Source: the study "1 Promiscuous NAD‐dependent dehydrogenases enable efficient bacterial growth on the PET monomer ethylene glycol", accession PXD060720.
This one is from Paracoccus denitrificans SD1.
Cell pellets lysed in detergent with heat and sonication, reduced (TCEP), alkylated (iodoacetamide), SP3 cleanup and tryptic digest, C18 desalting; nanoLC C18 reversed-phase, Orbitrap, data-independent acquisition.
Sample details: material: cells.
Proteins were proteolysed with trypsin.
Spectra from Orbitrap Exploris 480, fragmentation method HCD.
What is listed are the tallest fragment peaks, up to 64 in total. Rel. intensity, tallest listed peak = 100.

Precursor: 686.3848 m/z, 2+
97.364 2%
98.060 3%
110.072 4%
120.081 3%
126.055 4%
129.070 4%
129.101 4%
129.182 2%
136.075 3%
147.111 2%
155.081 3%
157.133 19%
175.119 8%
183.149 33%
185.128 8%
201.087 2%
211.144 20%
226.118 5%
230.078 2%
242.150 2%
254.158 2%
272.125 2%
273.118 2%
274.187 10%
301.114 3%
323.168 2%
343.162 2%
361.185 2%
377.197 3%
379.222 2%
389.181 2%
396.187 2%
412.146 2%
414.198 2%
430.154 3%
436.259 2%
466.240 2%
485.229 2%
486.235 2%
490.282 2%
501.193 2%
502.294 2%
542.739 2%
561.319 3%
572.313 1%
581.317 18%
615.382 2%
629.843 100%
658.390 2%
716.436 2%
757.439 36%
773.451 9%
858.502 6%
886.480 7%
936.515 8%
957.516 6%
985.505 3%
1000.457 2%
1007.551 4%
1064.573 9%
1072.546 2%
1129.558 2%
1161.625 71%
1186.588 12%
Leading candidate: LPPGAYGTIVEVR - 0.99
Mods: none
Chemical formula: C63H102N16O18
Calculated mass: 1370.7558 Da
Mass error: -0.5 ppm
Explained intensity: 64%
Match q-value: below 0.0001
Source protein: DNA-directed RNA polymerase subunit beta (rpoB, A1B015)
Position in protein: 943-955
Organism: Paracoccus denitrificans
Measured neutral mass: 1370.755 Da
Explained peaks: [(629.843, "y12++"), (1161.625, "y11"), (183.149, "a2"), (211.144, "b2"), (581.317, "y11++"), (274.187, "y2"), (1064.573, "y10"), (773.451, "y7"), (936.515, "y8"), (175.119, "y1"), (226.118, "int(PGA)"), (1007.551, "y9"), (136.075, "imm. Y"), (155.081, "int(PG)"), (716.436, "y6"), (436.259, "b5"), (486.235, "int(PPGAY)"), (502.294, "y4"), (615.382, "y5"), (389.181, "int(PGAY)"), (572.313, "y11-H2O++")]